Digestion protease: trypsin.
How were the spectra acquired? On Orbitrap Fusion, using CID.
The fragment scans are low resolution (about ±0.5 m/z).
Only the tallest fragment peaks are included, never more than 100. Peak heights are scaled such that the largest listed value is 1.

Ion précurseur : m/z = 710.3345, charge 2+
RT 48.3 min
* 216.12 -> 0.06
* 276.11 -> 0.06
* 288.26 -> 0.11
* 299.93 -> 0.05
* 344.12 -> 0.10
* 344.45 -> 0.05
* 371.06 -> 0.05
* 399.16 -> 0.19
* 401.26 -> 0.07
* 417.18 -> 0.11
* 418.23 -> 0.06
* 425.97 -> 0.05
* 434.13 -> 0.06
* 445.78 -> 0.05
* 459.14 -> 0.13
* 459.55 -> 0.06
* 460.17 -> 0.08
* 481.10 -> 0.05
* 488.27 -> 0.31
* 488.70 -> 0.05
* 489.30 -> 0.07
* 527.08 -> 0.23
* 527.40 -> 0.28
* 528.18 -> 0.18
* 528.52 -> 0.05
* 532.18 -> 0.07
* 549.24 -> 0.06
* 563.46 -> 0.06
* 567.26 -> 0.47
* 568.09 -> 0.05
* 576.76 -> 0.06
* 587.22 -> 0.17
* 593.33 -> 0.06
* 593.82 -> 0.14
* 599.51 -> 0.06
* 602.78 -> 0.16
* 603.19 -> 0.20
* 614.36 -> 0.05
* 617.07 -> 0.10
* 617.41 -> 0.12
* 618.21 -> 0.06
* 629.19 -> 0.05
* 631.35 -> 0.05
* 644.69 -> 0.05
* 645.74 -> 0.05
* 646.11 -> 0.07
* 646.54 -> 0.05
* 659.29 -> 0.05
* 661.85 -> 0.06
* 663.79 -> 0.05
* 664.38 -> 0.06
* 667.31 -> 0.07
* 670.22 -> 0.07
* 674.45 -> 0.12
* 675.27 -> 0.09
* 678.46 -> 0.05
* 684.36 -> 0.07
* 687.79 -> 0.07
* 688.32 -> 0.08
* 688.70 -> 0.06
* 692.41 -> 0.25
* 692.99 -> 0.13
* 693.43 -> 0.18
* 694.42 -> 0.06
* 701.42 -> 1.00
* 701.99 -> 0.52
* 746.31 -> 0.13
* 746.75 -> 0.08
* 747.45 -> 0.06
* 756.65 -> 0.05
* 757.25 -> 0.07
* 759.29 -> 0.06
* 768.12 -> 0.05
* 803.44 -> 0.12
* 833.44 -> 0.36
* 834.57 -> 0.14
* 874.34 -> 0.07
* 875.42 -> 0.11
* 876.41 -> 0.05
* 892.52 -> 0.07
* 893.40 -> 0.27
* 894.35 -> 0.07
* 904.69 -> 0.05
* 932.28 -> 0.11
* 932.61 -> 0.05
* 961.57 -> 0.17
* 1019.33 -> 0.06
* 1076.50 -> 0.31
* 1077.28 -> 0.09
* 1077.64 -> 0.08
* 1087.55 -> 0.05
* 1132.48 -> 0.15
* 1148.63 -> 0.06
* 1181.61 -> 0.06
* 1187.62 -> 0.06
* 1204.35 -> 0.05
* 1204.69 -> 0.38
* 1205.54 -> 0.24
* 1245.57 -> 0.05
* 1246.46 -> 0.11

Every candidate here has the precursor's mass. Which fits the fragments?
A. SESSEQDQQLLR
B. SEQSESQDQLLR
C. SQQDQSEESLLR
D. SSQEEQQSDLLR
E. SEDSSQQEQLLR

Best fit: C
Compare the matched b and y ions: 7 for A, 8 for B, 23 for C, 8 for D and 7 for E.

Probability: 0.99
Annotated peaks:
288.26  y2
401.26  y3
488.27  y4
617.41  y5
746.31  y6
833.44  y7
417.18  y7^2+
961.57  y8
1076.50  y9
1204.69  y10
602.78  y10^2+
216.12  b2
344.12  b3
459.14  b4
587.22  b5
803.44  b7
932.28  b8
1019.33  b9
1132.48  b10
1245.57  b11
1187.62  y10-NH3
593.82  y10-H2O^2+
701.42  p-H2O^2+
618.21  y5 13C
834.57  y7 13C
1205.54  y10 13C